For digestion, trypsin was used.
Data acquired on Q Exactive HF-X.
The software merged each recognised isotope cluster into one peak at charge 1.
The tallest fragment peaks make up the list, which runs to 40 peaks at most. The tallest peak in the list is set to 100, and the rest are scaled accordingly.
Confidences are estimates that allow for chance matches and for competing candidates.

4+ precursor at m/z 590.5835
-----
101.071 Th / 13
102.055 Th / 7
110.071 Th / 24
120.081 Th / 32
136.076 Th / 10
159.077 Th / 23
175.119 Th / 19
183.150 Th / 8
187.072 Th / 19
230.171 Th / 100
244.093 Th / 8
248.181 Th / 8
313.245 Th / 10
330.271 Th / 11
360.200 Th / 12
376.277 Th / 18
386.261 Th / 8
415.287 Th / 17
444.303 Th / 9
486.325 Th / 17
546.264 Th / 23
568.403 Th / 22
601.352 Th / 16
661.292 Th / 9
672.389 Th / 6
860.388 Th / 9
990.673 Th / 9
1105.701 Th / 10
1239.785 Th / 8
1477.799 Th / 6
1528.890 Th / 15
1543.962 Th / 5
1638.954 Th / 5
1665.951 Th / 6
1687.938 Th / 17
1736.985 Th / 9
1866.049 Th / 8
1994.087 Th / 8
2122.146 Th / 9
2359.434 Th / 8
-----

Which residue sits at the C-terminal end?
Arginine, written R.

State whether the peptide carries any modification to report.
Yes, modified as follows: a TMT 6/10/11-plex tag on K4 and a TMT 6/10/11-plex tag on K8.

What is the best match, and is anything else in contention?
DAGK[TMT6plex]APLK[TMT6plex]IFAQDGEGQR [very high]

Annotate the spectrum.
Imm-Q (101.071) | Imm-E (102.055) | Imm-F (120.081) | a2 (159.077) | y1 (175.119) | b2 (187.072) | intact tag (230.171) | b3 (244.093) | y3 (360.200) | int AGK[TMT6plex] (486.325) | y5 (546.264) | int PLK[TMT6plex] (568.403) | b4 (601.352) | y6 (661.292) | b5 (672.389) | y8 (860.388) | b8 (1239.785) | y11 (1477.799) | y13 (1687.938)